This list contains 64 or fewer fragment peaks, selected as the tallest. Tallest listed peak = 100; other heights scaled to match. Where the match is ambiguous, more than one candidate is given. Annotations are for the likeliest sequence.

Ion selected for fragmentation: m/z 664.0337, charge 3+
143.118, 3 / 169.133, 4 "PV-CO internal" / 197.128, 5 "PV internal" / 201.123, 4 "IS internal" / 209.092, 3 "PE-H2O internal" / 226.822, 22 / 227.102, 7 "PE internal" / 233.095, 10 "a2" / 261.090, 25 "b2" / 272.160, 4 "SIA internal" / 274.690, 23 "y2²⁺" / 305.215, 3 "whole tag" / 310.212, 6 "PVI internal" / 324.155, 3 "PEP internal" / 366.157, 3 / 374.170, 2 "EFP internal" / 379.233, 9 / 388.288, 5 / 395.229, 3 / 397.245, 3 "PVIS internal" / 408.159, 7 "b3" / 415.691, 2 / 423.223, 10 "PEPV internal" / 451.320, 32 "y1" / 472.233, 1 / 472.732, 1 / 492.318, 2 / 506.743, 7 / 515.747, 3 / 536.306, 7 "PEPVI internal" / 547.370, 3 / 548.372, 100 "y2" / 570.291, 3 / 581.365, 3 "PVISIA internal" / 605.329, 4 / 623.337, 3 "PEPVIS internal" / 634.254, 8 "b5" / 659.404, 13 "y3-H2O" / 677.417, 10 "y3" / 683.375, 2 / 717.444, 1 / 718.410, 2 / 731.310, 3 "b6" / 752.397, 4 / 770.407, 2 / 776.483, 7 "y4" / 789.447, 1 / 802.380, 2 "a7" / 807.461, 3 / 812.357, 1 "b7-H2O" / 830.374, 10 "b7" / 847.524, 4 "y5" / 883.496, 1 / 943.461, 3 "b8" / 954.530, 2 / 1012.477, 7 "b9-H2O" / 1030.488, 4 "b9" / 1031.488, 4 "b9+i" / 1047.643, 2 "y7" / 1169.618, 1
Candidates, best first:
  MEFPEPVISIAVEPK(tmtpro), high, 99%
PTMs: a TMTpro tag on K15
Molecular formula: C86[13C]7H149N17[15N]2O26S
Explained intensity: 79%
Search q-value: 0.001
Stretches of unproven order: M1-E2, P4-E5

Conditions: Digested with trypsin. Instrument = Orbitrap Fusion Lumos.